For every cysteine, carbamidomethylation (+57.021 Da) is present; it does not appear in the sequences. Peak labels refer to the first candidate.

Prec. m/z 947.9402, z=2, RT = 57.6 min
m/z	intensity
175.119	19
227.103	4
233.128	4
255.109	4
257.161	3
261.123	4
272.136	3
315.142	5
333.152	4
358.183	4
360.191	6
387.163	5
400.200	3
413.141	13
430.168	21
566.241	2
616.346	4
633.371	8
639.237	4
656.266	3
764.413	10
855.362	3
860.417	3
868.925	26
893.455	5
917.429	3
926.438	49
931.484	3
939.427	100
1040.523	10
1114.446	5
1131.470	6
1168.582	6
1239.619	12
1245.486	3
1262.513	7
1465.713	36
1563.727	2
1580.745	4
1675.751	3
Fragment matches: 175.119 = y1+ | 633.371 = y5+ | 764.413 = y6+ | 893.455 = y7+ | 1040.523 = y8+ | 1168.582 = y9+ | 1239.619 = y10+ | 1465.713 = y12+ | 1580.745 = y13+ | 868.925 = y14++ | 315.142 = b2+ | 430.168 = b3+ | 656.266 = b5+ | 855.362 = b7+ | 1131.470 = b9+ | 566.241 = b9++ | 1262.513 = b10+ | 257.161 = y2-NH3+ | 616.346 = y5-NH3+ | 1563.727 = y13-NH3+ | 860.417 = y14-NH3++ | 413.141 = b3-NH3+ | 639.237 = b5-NH3+ | 1114.446 = b9-NH3+ | 1245.486 = b10-NH3+ | 939.427 = prec-NH3++ | 227.103 = internal PE | 233.128 = internal PY-CO | 261.123 = internal PY | 272.136 = internal RD | 360.191 = internal PYV
Sequences that fit:
1) [+43.0058]-DRDPEAQFEMPYVVR [99%]
Chemical formula: C82H123N23O27S | Calculated mass: 1893.8679 Da | Precursor mass error: -1.1 ppm | Matched intensity: 81% | Bond coverage: 10 of 14 | Precursor neutral mass: 1893.866 Da

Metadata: Taxonomy: Homo sapiens. Sample details: clinical group: histologically normal; time: adult; material: CD4+ T cells; extract: basic reversed-phase peptide fractionation; method: basic reversed-phase fractionation, LTQ Orbitrap Elite; fraction: 03. Proteins were cut into peptides with trypsin. Fragmentation by HCD.